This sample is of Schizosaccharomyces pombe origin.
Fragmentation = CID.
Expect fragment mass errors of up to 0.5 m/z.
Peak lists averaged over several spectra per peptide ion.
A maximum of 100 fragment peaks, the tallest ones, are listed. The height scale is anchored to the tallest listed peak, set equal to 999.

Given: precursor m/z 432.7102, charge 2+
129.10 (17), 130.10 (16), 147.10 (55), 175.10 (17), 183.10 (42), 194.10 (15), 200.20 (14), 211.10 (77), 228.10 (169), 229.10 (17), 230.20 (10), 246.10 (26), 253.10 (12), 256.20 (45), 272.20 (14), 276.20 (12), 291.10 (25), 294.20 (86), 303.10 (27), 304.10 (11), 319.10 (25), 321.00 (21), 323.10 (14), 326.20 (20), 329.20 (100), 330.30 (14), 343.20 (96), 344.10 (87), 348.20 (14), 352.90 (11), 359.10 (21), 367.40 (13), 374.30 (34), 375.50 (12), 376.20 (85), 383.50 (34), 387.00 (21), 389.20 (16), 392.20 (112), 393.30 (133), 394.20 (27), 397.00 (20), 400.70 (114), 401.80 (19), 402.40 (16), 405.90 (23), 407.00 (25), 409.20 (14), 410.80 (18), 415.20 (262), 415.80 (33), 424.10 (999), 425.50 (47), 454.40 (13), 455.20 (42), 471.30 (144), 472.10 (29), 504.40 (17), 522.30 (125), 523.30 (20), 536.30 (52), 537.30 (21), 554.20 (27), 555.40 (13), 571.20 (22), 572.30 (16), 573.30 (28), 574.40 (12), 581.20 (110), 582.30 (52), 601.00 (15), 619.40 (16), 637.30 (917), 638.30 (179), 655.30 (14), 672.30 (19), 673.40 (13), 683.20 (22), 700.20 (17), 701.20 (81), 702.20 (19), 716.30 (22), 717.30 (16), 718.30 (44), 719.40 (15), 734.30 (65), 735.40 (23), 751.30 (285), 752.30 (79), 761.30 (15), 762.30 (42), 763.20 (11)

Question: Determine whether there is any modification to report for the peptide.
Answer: Yes, this peptide has oxidation on M6.

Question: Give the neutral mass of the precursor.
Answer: That works out to 863.406 Da: (m/z − 1.00728) × 2.

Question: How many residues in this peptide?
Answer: Residue count: 7.

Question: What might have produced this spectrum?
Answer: LNDEVM(ox)K [near certain, 99%]

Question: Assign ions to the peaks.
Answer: 147.10 -> y1, 211.10 -> b2-NH3, 228.10 -> b2, 294.20 -> y2, 326.20 -> b3-NH3, 343.20 -> b3, 376.20 -> y3-NH3 or y6^2, 393.30 -> y3, 394.20 -> y3 iso1, 424.10 -> parent-H2O^2, 455.20 -> b4-NH3, 522.30 -> y4, 523.30 -> y4 iso1, 554.20 -> b5-NH3, 571.20 -> b5, 637.30 -> y5, 638.30 -> y5 iso1, 718.30 -> b6, 719.40 -> b6 iso1, 734.30 -> y6-NH3, 735.40 -> y6-NH3 iso1, 751.30 -> y6, 752.30 -> y6 iso1

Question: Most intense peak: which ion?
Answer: mz=424.10; ion=parent-H2O^2; description=the whole peptide after loss of water

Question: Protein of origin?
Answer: Small ribosomal subunit protein uS5 (rps2, O74892), residues 75 to 81.

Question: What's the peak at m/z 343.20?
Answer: m/z 343.20 is b3: the first 3 residues (LND), charge 1+.

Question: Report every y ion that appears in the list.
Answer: y1, y2, y3, y4, y5 and y6.